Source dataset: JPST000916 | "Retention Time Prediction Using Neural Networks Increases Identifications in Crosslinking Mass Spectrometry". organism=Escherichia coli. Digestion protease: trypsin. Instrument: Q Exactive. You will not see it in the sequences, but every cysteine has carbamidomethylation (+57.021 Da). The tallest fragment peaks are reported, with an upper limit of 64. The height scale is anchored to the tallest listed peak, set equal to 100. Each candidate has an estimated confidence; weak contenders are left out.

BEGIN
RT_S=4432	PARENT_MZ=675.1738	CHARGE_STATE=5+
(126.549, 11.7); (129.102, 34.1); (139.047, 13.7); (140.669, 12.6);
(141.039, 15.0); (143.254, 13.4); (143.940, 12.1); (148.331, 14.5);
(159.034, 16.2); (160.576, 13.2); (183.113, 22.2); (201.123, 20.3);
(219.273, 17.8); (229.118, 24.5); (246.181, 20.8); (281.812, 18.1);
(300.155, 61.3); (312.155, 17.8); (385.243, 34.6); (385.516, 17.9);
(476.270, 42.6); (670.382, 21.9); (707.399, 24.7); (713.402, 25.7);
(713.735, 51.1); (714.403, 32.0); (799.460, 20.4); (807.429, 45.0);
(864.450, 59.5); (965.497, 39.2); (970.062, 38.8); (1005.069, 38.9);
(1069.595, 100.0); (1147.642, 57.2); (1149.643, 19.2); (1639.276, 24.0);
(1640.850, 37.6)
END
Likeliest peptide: IDAIIKPFKLDDVREALAEVGITGMTVTEVK
Certainty: strong
Other candidates: nothing close
Modified residues: none; Error: -2.8 ppm; Bonds covered: 10 of 30; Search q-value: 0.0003; Source protein: Nitrogen regulatory protein P-II 1 (glnB, P0A9Z3); Residues: 4-34; Measured neutral mass: 3370.833 Da; Order taken from the database: I1-D2, I4-A18, V20-G21, M25-V27, T28-E29, V30-K31
Peak annotations:
mz,ion
129.10,y1-H2O
201.12,a2
229.12,b2
246.18,y2
300.16,b3
476.27,y4
670.38,b18 3+
713.40,b19 3+
713.74,b19 3+ M+1
807.43,y7
864.45,y8
965.50,y9
1005.07,b18 2+
1069.60,b19 2+
1147.64,b21 2+